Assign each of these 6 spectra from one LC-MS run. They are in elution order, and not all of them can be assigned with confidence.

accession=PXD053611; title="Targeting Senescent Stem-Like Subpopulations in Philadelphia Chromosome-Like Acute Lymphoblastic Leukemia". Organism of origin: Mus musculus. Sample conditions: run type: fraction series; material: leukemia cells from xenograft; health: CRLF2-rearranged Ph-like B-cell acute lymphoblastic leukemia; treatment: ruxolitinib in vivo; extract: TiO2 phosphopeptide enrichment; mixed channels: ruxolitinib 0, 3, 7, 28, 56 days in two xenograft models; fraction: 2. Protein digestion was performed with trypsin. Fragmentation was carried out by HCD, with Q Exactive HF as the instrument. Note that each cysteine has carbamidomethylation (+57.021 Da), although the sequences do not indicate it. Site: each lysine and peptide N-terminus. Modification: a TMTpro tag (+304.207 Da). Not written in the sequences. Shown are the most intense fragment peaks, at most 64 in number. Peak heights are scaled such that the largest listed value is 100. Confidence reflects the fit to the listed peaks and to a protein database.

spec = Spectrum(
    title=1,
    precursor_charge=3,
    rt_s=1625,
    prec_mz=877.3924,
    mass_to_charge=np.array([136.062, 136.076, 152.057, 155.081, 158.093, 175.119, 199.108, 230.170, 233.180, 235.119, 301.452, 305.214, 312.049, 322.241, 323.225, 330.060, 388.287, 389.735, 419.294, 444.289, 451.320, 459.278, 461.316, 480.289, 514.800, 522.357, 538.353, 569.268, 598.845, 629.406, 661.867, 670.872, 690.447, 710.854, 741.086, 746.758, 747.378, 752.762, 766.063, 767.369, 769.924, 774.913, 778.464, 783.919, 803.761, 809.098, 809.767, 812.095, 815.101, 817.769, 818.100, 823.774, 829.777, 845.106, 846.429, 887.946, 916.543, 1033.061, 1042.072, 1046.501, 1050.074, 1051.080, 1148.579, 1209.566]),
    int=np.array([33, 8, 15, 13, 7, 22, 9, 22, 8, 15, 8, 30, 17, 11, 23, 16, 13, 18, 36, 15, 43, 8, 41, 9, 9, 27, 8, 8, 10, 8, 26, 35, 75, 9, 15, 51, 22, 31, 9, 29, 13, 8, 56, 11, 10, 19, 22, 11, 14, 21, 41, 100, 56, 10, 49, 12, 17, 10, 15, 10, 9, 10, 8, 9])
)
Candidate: RVS(ph)SSRS(ph)VS(ph)GS(ph)PEPAAK
Posterior probability: 0.20
Next best: RVSS(ph)SRS(ph)VS(ph)GS(ph)PEPAAK (0.15); RVSSS(ph)RS(ph)VS(ph)GS(ph)PEPAAK (0.15); RVS(ph)S(ph)SRSVS(ph)GS(ph)PEPAAK (0.05)
Assignments, taking the likeliest candidate: 451.320 [y1]; 522.357 [y2]; 690.447 [y4]; 916.543 [y6]; 461.316 [b1]; 629.406 [b3-H3PO4]; 480.289 [b6-H3PO4(2+)]; 305.214 [cleaved tag]

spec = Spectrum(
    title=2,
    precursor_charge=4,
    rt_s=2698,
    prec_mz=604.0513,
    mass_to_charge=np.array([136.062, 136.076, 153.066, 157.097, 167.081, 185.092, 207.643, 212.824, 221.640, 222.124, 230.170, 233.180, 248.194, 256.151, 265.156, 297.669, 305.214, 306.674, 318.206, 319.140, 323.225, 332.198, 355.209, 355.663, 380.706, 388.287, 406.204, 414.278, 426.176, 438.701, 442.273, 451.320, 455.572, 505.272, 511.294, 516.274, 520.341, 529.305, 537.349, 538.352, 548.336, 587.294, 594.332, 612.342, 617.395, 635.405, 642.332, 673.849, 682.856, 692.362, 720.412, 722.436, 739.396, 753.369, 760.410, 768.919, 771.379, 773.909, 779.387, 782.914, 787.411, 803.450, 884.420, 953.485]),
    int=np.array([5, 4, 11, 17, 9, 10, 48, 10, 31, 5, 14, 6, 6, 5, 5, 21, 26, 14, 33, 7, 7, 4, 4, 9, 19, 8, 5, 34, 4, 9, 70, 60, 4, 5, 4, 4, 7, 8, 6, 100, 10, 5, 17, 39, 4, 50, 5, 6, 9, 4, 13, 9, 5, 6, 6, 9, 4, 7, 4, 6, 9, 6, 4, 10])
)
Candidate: not identified

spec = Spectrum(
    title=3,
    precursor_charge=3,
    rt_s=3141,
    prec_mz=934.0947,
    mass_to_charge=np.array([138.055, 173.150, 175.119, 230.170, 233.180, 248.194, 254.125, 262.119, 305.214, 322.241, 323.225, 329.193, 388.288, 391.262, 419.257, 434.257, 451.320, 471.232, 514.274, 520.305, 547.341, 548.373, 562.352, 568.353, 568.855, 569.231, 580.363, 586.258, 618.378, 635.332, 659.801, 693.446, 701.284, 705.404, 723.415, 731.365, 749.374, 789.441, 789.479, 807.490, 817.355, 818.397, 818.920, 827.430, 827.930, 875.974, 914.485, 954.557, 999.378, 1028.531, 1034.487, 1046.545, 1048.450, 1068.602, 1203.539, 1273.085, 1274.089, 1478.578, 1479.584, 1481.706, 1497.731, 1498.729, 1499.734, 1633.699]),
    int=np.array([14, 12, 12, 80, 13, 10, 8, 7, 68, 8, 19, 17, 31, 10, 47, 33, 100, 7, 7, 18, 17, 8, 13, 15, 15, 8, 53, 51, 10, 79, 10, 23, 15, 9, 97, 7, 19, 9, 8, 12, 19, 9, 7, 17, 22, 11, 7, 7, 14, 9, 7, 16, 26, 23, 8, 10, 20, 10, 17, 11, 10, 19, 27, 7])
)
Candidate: NTDNS(ph)DDNRAEDNFNLEK isolated at M+1
Posterior probability: 0.99
Next best: none in contention
Calculated monoisotopic mass: 2798.2642 Da | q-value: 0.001
Assignments: 451.320 [y1]; 580.363 [y2]; 693.446 [y3]; 807.490 [y4]; 954.557 [y5]; 1068.602 [y6]; 827.430 [y11(2+)]; 419.257 [b1]; 520.305 [b2]; 635.332 [b3]; 749.374 [b4]; 562.352 [y2-H2O]; 789.479 [y4-H2O]; 818.920 [y11-NH3(2+)]; 731.365 [b4-H2O]; 818.397 [b5-H3PO4]; 1048.450 [b7-H3PO4]; 659.801 [b9-H3PO4(2+)]; 1633.699 [b12-H3PO4]; 817.355 [b12-H3PO4(2+)]; 391.262 [a1]; 471.232 [NRAE internal]; 305.214 [cleaved tag]; 827.930 [y11(2+) isotope]

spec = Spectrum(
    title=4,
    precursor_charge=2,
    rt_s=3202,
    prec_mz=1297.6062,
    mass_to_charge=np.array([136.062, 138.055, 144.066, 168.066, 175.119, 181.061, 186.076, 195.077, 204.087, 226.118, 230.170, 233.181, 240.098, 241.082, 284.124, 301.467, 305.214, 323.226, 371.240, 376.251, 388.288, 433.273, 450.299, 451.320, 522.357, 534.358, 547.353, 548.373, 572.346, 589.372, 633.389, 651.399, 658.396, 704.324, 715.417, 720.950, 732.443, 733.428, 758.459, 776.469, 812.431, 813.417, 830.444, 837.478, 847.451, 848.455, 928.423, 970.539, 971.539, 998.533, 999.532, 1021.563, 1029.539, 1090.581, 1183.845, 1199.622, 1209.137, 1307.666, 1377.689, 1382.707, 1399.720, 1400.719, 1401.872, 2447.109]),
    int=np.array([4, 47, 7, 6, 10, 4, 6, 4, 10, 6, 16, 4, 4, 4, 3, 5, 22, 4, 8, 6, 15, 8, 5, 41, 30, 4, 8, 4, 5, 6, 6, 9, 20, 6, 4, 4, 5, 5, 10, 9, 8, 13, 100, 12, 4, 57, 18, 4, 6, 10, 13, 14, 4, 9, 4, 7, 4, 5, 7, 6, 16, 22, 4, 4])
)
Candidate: QRS(ph)GDPAPPDS(ph)PSWEAK isolated at M+1
Posterior probability: 0.98
Next best: none in contention
Calculated monoisotopic mass: 2592.1908 Da
Assignments: 451.320 [y1]; 522.357 [y2]; 651.399 [y3]; 837.478 [y4]; 1021.563 [y6]; 433.273 [b1]; 589.372 [b2]; 928.423 [b5]; 633.389 [y3-H2O]; 1090.581 [y7-H3PO4]; 1399.720 [y10-H3PO4]; 572.346 [b2-NH3]; 658.396 [b3-H3PO4]; 715.417 [b4-H3PO4]; 830.444 [b5-H3PO4]; 998.533 [b7-H3PO4]; 1307.666 [b10-H3PO4]; 284.124 [DPA internal]; 305.214 [cleaved tag]; 999.532 [b7-H3PO4 isotope]; 1400.719 [y10-H3PO4 isotope]

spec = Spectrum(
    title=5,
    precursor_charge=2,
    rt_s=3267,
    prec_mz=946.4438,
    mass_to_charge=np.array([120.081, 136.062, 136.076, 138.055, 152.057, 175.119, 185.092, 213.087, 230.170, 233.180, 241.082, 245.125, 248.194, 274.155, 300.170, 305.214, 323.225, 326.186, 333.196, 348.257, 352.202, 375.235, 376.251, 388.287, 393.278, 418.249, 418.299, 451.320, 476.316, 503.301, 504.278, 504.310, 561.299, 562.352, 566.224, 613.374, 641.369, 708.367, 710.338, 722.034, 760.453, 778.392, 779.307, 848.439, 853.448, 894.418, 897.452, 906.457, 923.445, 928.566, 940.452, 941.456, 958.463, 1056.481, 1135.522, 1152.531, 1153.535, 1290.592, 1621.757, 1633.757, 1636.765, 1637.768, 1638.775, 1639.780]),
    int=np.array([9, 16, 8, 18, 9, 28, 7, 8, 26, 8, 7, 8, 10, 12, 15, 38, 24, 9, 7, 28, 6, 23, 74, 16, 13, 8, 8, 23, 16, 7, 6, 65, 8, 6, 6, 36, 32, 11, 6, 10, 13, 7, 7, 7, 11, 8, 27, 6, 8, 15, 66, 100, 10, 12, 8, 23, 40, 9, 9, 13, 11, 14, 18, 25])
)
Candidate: AQHPDYS(ph)FGELSR isolated at M+1
Posterior probability: 0.95
Next best: none in contention
Calculated monoisotopic mass: 1889.8634 Da
Assignments: 175.119 [y1]; 375.235 [y3]; 504.278 [y4]; 561.299 [y5]; 708.367 [y6]; 376.251 [b1]; 504.310 [b2]; 641.369 [b3]; 853.448 [b5]; 245.125 [y2-NH3]; 940.452 [y8-H3PO4]; 1152.531 [y10-H3PO4]; 348.257 [a1]; 476.316 [a2]; 613.374 [a3]; 120.081 [immonium F]; 136.076 [immonium Y]; 305.214 [cleaved tag]; 941.456 [y8-H3PO4 isotope]; 1153.535 [y10-H3PO4 isotope]

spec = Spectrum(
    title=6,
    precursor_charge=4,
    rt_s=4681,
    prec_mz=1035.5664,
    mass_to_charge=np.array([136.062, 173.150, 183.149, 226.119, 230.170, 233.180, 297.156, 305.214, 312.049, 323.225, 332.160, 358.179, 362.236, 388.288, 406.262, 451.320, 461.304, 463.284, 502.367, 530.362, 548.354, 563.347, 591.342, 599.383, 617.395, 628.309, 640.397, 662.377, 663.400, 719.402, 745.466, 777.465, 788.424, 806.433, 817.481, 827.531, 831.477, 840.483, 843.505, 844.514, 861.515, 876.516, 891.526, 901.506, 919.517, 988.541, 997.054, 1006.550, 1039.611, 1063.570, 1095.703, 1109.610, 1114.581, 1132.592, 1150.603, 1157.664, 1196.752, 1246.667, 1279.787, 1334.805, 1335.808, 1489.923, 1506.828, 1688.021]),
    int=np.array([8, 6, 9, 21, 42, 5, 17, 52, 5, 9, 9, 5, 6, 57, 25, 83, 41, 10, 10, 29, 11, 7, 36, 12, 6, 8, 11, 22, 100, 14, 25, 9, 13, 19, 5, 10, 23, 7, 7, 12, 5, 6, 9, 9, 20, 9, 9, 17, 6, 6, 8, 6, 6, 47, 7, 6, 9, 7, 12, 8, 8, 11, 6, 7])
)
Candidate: TGQAGSLSGSPKPFS(ph)PQAPTPIM(ox)TKPDK isolated at M+1
Posterior probability: 0.70
Next best: TGQAGSLSGSPKPFS(ph)PQAPTP(ox)IMTKPDK isolated at M+1 (0.15); TGQAGSLSGS(ph)PKPFSPQAPTPIM(ox)TKPDK isolated at M+1 (0.15)
Assignments, taking the likeliest candidate: 451.320 [y1]; 663.400 [y3]; 1095.703 [y4]; 548.354 [y4(2+)]; 1196.752 [y5]; 777.465 [y8(2+)]; 876.516 [y10(2+)]; 406.262 [b1]; 463.284 [b2]; 591.342 [b3]; 662.377 [b4]; 719.402 [b5]; 806.433 [b6]; 919.517 [b7]; 1006.550 [b8]; 1063.570 [b9]; 1150.603 [b10]; 840.483 [b12(2+)]; 1279.787 [y6-CH4SO]; 1489.923 [y8-CH4SO]; 745.466 [y8-CH4SO(2+)]; 1688.021 [y10-CH4SO]; 844.514 [y10-CH4SO(2+)]; 788.424 [b6-H2O]; 901.506 [b7-H2O]; 988.541 [b8-H2O]; 1132.592 [b10-H2O]; 831.477 [b12-H2O(2+)]; 997.054 [b15-H3PO4(2+)]; 1109.610 [b17-H3PO4(2+)]; 563.347 [a3]; 891.526 [a7]; 226.119 [PQ internal]; 297.156 [PQA internal]; 358.179 [PIM(ox) internal]; 502.367 [PK-CO internal]; 530.362 [PK internal]; 599.383 [SPK-H2O internal]; 617.395 [SPK internal]; 305.214 [cleaved tag]